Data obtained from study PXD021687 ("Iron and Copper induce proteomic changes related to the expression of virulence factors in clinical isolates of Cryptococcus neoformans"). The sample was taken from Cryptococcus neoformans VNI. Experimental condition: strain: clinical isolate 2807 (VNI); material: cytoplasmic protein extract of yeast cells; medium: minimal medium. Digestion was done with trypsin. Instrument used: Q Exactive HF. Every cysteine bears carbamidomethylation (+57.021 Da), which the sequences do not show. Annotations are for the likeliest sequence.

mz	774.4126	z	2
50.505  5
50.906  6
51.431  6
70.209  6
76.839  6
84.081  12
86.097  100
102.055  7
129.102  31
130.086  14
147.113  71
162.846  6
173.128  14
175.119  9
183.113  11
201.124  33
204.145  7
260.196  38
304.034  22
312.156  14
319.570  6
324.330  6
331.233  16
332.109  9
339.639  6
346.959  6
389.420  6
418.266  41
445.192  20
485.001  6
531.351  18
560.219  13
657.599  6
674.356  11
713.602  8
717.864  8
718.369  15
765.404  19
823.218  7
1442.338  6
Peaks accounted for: 147.113 is y1 +K | 260.196 is y2 +I | 331.233 is y3 +A | 418.266 is y4 +S | 531.351 is y5 +L | 674.356 is y12(2+) | 717.864 is y13(2+) +S | 201.124 is b2 +LS | 445.192 is b4 +ED | 560.219 is b5 +D | 129.102 is y1-H2O | 130.086 is y1-NH3 | 183.113 is b2-H2O | 312.156 is b3-H2O | 173.128 is a2 | 765.404 is p-H2O(2+) | 332.109 is int(SED) | 84.081 is imm. K-NH3 | 86.097 is imm. L/I | 102.055 is imm. E
Best match: LSEDDKDTILSAIK
Certainty: 99%
Competing matches: n/a
Theoretical neutral mass: 1546.8090 Da
Precursor error: +1.1 ppm
Backbone bonds with an ion: 9 of 13
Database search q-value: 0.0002
Taxon: Cryptococcus neoformans